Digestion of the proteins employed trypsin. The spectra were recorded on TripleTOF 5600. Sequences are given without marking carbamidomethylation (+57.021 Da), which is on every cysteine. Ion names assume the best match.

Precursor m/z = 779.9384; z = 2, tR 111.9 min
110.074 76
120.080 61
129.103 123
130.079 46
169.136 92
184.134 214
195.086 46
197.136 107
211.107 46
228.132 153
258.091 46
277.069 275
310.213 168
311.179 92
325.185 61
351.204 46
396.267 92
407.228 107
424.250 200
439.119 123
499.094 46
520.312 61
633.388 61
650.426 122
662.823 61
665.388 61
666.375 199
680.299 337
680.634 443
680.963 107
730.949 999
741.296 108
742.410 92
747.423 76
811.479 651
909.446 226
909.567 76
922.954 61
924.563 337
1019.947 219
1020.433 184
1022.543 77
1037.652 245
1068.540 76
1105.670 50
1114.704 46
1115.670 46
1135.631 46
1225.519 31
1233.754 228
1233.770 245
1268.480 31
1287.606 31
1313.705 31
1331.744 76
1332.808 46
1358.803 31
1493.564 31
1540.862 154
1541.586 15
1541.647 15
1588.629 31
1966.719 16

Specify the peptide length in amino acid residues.
It has 13 residues.

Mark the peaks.
y7 at 909.446 | y8 at 1022.543 | y9 at 1135.631 | y11 at 1331.744 | y11++ at 666.375 | b2 at 228.132 | b3 at 325.185 | b4 at 424.250 | b6 at 650.426 | y1-H2O at 129.103 | y7-H3PO4 at 811.479 | y8-H3PO4 at 924.563 | y9-H3PO4 at 1037.652 | y11-H3PO4 at 1233.770 | b2-NH3 at 211.107 | b4-NH3 at 407.228 | b5-NH3 at 520.312 | b6-NH3 at 633.388 | b10-H3PO4 at 1114.704 | precursor-H3PO4++ at 730.949 | PVL internal at 310.213

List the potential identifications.
INPVLLPKRT[Phospho]AEK
Assignment confidence: 99%